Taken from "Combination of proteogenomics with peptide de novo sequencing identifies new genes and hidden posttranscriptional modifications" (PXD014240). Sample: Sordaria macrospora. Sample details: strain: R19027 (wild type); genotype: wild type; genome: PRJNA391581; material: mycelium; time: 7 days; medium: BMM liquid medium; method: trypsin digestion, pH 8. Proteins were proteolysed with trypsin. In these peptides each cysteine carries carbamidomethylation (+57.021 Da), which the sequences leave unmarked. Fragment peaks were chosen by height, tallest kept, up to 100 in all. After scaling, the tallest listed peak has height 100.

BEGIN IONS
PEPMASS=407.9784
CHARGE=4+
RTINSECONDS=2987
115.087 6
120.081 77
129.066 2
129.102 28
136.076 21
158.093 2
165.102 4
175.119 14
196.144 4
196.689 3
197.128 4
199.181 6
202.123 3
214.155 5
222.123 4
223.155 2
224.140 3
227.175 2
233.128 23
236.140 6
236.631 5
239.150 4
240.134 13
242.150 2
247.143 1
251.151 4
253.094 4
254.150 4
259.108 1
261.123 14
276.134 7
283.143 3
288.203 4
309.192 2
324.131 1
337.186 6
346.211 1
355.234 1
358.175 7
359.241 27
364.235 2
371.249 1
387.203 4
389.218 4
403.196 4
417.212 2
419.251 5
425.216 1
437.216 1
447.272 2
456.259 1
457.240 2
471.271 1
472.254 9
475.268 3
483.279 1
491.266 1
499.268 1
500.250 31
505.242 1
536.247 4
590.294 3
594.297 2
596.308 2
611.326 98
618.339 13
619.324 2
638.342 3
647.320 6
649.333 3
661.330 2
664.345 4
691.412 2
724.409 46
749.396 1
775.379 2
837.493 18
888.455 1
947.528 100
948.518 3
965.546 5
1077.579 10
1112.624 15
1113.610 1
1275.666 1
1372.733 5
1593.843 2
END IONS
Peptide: QKPYFQLLHDALR - 0.99
Monoisotopic mass: 1627.8835 Da
Error: +0.6 ppm
Intensity explained: 79%
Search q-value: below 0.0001
From protein: PABS domain-containing protein (SMACR_06606, A0A8S8ZQ55)
Species: Sordaria macrospora
Observed mass: 1627.884 Da
Peptide ends: one end was not made by the enzyme
Order not shown by the fragments: Q1-K2, H9-D10
Ion assignments:
ion	m/z
b2-H2O^2	120.081
imm(Y)	136.076
y1-NH3	158.093
y1	175.119
int LL-CO	199.181
int QL-CO	214.155
int LH-CO	223.155
int LL	227.175
int PY-CO	233.128
b2-H2O	239.150
b2-NH3	240.134
int QL	242.150
int LH	251.151
int HD	253.094
int PY	261.123
int FQ	276.134
y2	288.203
int HDA	324.131
b3-NH3	337.186
int QLL	355.234
y3	359.241
int LLH	364.235
int KPY	389.218
y7^2	419.251
int LHDA	437.216
y4-H2O	456.259
y4-NH3	457.240
y8^2	483.279
b4-H2O	499.268
b4-NH3	500.250
int PYFQ	536.247
y5-NH3	594.297
y5	611.326
y10^2	638.342
b5-NH3	647.320
int PYFQL	649.333
b5	664.345
y6	724.409
b6-NH3	775.379
y7	837.493
b7-NH3	888.455
y8-H2O	947.528
y8-NH3	948.518
y8	965.546
y9	1112.624
y11	1372.733